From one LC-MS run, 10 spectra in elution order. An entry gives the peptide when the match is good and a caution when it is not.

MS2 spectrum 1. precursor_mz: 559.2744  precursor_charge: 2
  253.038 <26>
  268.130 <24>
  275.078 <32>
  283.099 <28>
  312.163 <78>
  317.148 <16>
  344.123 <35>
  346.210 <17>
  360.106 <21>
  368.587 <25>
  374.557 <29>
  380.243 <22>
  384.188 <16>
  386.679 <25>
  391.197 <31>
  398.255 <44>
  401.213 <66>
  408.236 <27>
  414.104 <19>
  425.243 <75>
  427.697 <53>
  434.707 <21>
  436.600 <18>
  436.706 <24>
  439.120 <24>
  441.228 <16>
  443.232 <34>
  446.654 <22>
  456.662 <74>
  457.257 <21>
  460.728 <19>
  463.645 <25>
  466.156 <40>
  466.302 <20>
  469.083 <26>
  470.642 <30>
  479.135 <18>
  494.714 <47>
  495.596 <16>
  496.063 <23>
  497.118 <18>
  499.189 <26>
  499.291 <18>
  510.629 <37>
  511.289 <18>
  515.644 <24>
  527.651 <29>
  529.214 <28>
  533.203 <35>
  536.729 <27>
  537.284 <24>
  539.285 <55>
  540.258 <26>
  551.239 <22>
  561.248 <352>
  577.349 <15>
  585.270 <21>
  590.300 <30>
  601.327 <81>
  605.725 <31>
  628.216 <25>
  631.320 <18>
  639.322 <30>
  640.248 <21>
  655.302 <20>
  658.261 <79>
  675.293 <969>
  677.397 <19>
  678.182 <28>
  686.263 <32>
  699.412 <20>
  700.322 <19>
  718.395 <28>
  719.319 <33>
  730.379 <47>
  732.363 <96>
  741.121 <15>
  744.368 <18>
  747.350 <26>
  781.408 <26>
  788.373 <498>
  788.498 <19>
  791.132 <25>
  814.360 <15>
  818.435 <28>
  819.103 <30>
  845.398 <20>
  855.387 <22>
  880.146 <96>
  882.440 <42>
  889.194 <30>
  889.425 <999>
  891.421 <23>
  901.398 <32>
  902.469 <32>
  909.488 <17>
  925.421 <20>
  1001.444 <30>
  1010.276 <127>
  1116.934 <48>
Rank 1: EVTLNC[+57.0215]PER [confident]
Interpreted peaks:
* 384.188 = y3-17
* 401.213 = y3
* 425.243 = b4-18
* 436.706 = y7-17^2+
* 539.285 = b5-18
* 561.248 = y4
* 658.261 = y5-17
* 675.293 = y5
* 788.373 = y6
* 889.425 = y7
* 925.421 = b8-18

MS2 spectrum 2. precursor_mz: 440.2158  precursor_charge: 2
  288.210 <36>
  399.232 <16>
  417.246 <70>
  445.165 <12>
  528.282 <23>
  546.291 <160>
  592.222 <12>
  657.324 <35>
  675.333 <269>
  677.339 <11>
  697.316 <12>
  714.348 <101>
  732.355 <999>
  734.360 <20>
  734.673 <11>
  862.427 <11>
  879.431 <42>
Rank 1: FGEEEIR [confident]
Interpreted peaks:
* 399.232 = y3-18
* 417.246 = y3
* 528.282 = y4-18
* 546.291 = y4
* 592.222 = b5
* 657.324 = y5-18
* 675.333 = y5
* 714.348 = y6-18
* 732.355 = y6

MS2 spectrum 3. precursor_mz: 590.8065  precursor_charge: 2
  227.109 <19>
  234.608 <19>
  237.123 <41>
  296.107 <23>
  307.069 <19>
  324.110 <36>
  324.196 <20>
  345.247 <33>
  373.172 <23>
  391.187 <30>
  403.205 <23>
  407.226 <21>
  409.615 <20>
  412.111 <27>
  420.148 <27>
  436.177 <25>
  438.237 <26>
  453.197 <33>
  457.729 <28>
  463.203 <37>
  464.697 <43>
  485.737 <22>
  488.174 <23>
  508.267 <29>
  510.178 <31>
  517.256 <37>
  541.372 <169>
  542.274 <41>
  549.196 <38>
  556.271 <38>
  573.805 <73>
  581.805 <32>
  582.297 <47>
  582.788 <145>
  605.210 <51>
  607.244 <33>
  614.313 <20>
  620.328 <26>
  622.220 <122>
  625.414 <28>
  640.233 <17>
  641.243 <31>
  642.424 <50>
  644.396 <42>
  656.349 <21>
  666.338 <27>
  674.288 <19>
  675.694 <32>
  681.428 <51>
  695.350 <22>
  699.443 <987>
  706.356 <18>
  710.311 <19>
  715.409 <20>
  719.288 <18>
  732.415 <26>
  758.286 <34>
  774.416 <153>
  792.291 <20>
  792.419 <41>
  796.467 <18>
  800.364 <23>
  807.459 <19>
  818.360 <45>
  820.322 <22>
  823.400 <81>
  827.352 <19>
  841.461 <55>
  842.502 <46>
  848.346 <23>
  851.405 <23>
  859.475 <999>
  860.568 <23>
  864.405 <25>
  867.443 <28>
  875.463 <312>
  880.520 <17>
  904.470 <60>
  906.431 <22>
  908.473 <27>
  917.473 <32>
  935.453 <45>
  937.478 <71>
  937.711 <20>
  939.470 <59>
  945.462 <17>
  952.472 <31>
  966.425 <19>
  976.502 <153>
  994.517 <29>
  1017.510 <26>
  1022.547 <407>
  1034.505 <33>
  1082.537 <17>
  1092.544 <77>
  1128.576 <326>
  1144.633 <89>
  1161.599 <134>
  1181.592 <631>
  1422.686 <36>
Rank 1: GTYC[+57.0215]GTPVVVK [confident]
Interpreted peaks:
* 345.247 = y3
* 541.372 = y5
* 581.805 = prec-18^2+
* 582.297 = prec-17^2+
* 622.220 = b6-18
* 640.233 = b6
* 642.424 = y6
* 681.428 = y7-18
* 699.443 = y7
* 719.288 = b7-18
* 818.360 = b8-18
* 841.461 = y8-18
* 859.475 = y8
* 1022.547 = y9
* 1034.505 = b10

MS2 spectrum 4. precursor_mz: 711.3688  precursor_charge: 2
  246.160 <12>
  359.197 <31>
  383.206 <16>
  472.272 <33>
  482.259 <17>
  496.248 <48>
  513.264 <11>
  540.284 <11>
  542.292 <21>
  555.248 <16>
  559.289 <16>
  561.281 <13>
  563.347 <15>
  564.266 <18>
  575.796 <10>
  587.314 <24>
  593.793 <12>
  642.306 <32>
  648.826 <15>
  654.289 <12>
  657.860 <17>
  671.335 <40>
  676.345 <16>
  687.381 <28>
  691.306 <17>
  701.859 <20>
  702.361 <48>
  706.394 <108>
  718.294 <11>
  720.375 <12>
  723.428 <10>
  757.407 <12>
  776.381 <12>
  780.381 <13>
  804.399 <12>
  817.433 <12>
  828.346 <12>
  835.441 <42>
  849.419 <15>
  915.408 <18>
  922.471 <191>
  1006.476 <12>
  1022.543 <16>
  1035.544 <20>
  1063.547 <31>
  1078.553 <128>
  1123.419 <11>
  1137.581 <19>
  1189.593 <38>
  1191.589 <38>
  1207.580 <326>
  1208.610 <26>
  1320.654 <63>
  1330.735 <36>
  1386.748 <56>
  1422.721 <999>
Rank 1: TIEGVSEPLHPDK [confident]
Interpreted peaks:
* 359.197 = y3
* 482.259 = b5-18
* 496.248 = y4
* 587.314 = b6
* 702.361 = prec-18^2+
* 706.394 = y6
* 817.433 = y7-18
* 835.441 = y7
* 922.471 = y8
* 1063.547 = b10
* 1078.553 = y10
* 1189.593 = y11-18
* 1207.580 = y11
* 1320.654 = y12

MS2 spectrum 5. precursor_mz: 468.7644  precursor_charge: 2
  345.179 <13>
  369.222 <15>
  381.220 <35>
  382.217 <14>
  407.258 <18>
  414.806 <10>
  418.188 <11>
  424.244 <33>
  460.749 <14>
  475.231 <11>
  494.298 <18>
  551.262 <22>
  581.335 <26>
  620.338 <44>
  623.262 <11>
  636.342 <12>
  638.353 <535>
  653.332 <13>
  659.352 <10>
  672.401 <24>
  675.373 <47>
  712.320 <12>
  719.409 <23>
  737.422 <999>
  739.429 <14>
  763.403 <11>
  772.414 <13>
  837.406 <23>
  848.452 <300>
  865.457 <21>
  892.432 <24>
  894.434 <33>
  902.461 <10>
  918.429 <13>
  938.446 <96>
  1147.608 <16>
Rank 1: AQVGSLSFK [confident]
Interpreted peaks:
* 345.179 = int(GSLS)
* 381.220 = y3
* 424.244 = y8-18^2+
* 494.298 = y4
* 581.335 = y5
* 620.338 = y6-18
* 638.353 = y6
* 719.409 = y7-18
* 737.422 = y7
* 772.414 = b8-18
* 848.452 = y8-17

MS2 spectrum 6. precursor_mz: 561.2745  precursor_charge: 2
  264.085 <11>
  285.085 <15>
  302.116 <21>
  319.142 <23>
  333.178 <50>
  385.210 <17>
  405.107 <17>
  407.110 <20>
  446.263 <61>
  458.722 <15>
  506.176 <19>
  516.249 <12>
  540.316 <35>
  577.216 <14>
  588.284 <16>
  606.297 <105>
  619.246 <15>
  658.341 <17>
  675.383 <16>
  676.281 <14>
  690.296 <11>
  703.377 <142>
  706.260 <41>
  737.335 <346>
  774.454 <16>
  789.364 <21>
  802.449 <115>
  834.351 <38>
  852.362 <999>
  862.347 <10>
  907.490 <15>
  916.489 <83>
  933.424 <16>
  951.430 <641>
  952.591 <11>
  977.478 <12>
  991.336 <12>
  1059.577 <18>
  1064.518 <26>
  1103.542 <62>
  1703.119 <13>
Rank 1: GLVDMC[+57.0215]IGEK [confident]
Organism: Phytophthora nicotianae
Interpreted peaks:
* 333.178 = y3
* 385.210 = b4
* 407.110 = int(DMC[+57.0215])
* 446.263 = y4
* 506.176 = int(VDMC[+57.0215])
* 516.249 = b5
* 588.284 = y5-18
* 606.297 = y5
* 676.281 = b6
* 737.335 = y6
* 789.364 = b7
* 834.351 = y7-18
* 852.362 = y7
* 933.424 = y8-18
* 951.430 = y8
* 1064.518 = y9

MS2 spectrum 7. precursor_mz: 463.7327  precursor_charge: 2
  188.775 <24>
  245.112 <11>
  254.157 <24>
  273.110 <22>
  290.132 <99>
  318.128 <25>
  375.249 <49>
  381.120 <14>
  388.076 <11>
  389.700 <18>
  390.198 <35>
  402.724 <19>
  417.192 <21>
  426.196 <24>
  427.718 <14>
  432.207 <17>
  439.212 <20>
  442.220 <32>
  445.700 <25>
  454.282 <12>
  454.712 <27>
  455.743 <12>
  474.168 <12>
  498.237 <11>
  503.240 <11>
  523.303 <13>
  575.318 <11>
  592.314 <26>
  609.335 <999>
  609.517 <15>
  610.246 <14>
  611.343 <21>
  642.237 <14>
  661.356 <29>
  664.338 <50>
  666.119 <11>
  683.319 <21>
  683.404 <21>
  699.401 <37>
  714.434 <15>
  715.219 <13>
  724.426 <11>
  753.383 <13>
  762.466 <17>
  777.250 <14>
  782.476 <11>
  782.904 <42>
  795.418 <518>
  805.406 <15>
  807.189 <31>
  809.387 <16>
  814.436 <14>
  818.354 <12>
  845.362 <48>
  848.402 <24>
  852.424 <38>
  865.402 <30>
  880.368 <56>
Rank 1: no confident match

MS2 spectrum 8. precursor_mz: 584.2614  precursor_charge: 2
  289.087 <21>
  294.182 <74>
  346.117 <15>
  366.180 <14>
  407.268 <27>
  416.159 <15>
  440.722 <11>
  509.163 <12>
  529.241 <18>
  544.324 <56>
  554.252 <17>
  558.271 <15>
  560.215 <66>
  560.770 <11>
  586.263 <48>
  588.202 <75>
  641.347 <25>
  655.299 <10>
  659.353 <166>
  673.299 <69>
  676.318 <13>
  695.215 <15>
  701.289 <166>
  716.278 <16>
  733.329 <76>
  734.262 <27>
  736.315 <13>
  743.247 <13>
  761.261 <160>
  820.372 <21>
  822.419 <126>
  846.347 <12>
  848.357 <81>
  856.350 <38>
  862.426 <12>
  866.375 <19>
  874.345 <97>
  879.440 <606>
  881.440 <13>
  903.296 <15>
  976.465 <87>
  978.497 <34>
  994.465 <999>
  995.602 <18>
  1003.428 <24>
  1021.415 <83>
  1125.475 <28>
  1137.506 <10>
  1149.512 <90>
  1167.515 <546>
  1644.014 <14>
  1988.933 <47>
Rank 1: [+42.0106]-MDGYDHLFK [confident]
Interpreted peaks:
* 289.087 = b2
* 294.182 = y2
* 366.180 = int(DHL)
* 407.268 = y3
* 416.159 = int(YDH)
* 529.241 = int(YDHL)
* 544.324 = y4
* 641.347 = y5-18
* 659.353 = y5
* 743.247 = b6-18
* 761.261 = b6
* 822.419 = y6
* 846.347 = a7
* 874.345 = b7
* 879.440 = y7
* 976.465 = y8-18
* 994.465 = y8
* 1021.415 = b8
* 1167.515 = prec

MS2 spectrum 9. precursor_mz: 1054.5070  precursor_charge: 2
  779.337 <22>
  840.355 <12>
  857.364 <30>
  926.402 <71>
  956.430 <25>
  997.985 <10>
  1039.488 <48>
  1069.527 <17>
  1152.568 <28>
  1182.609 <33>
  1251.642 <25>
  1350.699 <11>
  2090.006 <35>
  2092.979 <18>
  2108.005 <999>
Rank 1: NPDDSTQVVLIFC[+57.0215]NQTEK [probable]
Interpreted peaks:
* 779.337 = y6
* 857.364 = b8
* 926.402 = y7
* 956.430 = b9
* 1039.488 = y8
* 1069.527 = b10
* 1152.568 = y9
* 1182.609 = b11
* 1251.642 = y10
* 1350.699 = y11
* 2108.005 = prec

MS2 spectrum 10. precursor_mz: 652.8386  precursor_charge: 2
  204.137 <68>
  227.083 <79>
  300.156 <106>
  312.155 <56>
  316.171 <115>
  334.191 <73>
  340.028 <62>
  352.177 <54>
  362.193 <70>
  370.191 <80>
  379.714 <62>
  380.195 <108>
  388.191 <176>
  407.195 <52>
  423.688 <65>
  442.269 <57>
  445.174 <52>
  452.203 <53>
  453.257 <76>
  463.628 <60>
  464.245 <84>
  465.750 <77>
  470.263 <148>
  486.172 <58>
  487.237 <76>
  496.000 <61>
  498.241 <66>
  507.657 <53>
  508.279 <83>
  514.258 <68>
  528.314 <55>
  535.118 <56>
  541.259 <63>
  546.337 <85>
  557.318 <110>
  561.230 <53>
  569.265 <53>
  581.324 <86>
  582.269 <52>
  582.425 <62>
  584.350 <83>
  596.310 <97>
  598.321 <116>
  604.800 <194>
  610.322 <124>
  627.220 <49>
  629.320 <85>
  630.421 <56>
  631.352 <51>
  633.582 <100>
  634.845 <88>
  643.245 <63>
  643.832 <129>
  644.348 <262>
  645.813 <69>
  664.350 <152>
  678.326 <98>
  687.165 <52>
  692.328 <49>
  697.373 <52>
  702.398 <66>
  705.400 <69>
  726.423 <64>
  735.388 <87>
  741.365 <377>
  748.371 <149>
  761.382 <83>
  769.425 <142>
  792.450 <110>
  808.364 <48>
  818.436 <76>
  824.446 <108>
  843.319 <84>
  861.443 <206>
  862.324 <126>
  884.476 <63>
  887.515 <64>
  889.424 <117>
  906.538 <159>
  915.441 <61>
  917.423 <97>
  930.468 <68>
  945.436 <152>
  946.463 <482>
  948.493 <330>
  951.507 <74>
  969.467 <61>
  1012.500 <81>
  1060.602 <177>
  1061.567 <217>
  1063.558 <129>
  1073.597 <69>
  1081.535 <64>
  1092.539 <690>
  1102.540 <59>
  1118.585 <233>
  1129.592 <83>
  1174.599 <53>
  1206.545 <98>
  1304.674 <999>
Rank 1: WGISLANVADMK [probable]
Organism: Phytophthora nicotianae
Interpreted peaks:
* 557.318 = b5
* 643.832 = prec-18^2+
* 748.371 = y7
* 824.446 = b8-17
* 861.443 = y8
* 930.468 = y9-18
* 948.493 = y9
* 1061.567 = y10
* 1118.585 = y11
* 1304.674 = prec

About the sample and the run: The analysed material came from Phytophthora nicotianae. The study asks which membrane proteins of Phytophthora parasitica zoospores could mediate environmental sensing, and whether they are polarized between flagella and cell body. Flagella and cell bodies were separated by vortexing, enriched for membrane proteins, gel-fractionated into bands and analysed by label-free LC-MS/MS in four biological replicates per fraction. Sample conditions: material: zoospore flagella membrane fraction; time: zoospore stage; medium: V8 liquid medium, then 2% water agar for 7 days, zoospores released in water; extract: membrane-enriched (Mem-PER), SDS-PAGE gel band in-gel tryptic digest. The digest was prepared with trypsin. Measurements were performed with timsTOF Pro as the instrument.